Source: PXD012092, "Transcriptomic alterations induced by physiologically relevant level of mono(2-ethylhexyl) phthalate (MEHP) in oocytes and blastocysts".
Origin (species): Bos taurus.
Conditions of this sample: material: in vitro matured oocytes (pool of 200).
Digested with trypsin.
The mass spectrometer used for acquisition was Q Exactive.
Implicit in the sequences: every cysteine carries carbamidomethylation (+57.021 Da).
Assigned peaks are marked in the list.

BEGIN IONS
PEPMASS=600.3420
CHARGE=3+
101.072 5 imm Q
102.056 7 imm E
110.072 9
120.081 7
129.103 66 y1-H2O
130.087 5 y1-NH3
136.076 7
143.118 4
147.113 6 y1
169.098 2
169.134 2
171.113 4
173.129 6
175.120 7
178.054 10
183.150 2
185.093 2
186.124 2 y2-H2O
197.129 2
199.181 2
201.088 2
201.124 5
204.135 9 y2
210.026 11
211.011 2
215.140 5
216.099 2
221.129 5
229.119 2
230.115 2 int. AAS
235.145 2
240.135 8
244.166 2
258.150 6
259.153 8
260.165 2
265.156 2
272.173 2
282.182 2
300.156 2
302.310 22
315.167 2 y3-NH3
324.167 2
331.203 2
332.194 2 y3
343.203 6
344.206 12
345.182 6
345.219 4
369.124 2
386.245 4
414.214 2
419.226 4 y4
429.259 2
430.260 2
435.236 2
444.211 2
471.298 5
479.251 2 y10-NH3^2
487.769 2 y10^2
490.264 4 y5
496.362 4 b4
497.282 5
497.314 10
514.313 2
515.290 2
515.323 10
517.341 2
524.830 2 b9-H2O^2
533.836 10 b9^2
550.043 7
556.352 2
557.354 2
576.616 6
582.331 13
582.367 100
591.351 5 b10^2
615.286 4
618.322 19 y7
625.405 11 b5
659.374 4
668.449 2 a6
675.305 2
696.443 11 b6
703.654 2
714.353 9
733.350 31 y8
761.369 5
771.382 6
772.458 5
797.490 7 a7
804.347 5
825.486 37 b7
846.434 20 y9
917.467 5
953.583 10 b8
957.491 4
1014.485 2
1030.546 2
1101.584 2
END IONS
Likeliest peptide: RIILEAEKIDGAASQGK - 99%
PTMs: none
Error: +5.2 ppm
Explained intensity: 40%
Organism: Bos taurus
Observed mass: 1798.004 Da